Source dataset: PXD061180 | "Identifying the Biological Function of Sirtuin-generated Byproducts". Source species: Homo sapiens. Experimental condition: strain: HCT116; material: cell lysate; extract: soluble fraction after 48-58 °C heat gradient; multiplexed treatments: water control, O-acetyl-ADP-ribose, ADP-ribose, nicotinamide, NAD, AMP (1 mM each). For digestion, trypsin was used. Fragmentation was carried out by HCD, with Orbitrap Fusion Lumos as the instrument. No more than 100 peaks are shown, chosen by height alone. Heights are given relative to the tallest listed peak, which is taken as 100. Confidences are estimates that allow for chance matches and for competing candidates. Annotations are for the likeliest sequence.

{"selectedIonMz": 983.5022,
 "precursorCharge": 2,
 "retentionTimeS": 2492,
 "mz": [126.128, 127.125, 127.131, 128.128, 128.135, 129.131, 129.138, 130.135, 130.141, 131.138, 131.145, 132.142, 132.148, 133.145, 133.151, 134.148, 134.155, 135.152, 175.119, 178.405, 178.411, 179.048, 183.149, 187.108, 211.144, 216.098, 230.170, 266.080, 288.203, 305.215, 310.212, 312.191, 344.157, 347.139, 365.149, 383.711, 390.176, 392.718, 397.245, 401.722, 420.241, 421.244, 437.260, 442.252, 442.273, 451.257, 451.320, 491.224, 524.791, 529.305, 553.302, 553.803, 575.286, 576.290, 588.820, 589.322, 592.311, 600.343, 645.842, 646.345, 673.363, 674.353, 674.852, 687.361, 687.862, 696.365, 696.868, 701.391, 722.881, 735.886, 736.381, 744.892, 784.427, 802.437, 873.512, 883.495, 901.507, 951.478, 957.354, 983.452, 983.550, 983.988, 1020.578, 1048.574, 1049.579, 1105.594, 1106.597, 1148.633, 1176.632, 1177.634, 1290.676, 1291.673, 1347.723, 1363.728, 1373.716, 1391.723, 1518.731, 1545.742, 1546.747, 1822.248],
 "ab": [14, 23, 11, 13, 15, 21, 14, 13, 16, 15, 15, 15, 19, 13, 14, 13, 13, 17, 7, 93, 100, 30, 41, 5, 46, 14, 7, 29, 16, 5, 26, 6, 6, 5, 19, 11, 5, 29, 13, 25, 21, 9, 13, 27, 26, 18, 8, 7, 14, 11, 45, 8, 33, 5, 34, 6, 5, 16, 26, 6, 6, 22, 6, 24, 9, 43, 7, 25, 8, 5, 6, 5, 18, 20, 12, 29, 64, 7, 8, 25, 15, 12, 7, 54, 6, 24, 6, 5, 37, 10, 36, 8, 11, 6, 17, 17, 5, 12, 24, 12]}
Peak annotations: 901.507: b6, 1048.574: b7, 211.144: internal PI, 553.302: b8^2+, 696.365: b11^2+, 183.149: internal PI-CO, 1176.632: b9, 1290.676: b10, 588.820: b9^2+, 575.286: y5, 179.048: y1, 266.080: y2, 883.495: b6-H2O, 310.212: internal PIV, 645.842: b10^2+, 442.273: b1, 701.391: b4, 687.361: b11-H2O^2+, 1105.594: b8, 127.125: reporter, 129.131: reporter, 802.437: b5, 365.149: y3, 132.148: reporter, 784.427: b5-H2O, 1373.716: b11-H2O, 135.152: reporter, 1391.723: b11, 130.141: reporter, 600.343: b3, 128.135: reporter, 131.138: reporter, 132.142: reporter, 131.145: reporter, 126.128: reporter, 133.151: reporter, 129.138: reporter, 216.098: internal NT, 397.245: internal PIVS, 134.155: reporter, 130.135: reporter, 134.148: reporter, 133.145: reporter, 128.128: reporter, 873.512: a6, 127.131: reporter, 529.305: b2, 1177.634: b9 iso1, 687.862: b11-H2O^2+ iso1, 553.803: b8^2+ iso1, 1291.673: b10 iso1, 696.868: b11^2+ iso1, 1020.578: a7, 1363.728: a11, 344.157: internal GANT, 736.381: b12-NH3^2+, 646.345: b10^2+ iso1, 312.191: internal TPI, 1106.597: b8 iso1, 1049.579: b7 iso1, 589.322: b9^2+ iso1, 187.108: internal VS, 735.886: b12-H2O^2+, 347.139: y3-H2O, 576.290: y5 iso1, 390.176: internal FGAN, 1148.633: a9, 305.215: whole tag, 744.892: b12^2+
Ranking:
1. (tmtpro)-HSATTVFGANTPIVSC(cam) - almost certain
Error: -2.6 ppm
Share of listed intensity explained: 68%
Bond coverage: 15 of 15
Protein's organism: Homo sapiens
Observed mass: 1964.990 Da
Cleavage: one end was not made by the enzyme
Stretches of unproven order: none